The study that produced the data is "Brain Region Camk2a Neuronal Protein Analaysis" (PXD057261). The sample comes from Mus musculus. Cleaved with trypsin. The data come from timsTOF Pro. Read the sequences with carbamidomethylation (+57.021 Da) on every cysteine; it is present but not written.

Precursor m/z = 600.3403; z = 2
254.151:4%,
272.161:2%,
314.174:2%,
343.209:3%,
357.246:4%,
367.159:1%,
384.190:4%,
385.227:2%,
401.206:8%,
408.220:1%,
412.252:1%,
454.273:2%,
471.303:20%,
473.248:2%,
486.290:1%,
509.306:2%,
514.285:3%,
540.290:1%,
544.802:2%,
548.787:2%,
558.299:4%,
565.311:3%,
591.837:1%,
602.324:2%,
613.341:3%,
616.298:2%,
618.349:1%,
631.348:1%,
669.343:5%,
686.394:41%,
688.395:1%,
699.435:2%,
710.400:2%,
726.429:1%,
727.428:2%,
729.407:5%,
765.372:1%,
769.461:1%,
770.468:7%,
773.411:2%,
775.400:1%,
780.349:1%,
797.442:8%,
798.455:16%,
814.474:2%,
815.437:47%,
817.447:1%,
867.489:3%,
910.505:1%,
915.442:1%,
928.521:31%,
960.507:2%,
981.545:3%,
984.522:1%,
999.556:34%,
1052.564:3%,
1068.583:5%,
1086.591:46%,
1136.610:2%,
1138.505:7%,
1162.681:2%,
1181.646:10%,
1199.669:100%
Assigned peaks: [(254.15, "b3-H2O"), (272.16, "b3"), (384.19, "int. SQPA"), (401.21, "int. SALE"), (408.22, "y7²⁺"), (454.27, "y4-NH3"), (471.30, "y4"), (486.29, "a5"), (514.29, "b5"), (686.39, "y6"), (815.44, "y7"), (910.51, "y8-H2O"), (928.52, "y8"), (981.55, "y9-H2O"), (999.56, "y9"), (1068.58, "y10-H2O"), (1086.59, "y10"), (1199.67, "precursor")]
Leading candidate: ISALESQPARK [high]
Modifications: none; Error: -0.8 ppm; Share of listed intensity explained: 73%; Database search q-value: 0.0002; Organism: Mus musculus; Measured neutral mass: 1198.666 Da; Residues the ladder does not order: S6-Q7, P8-K11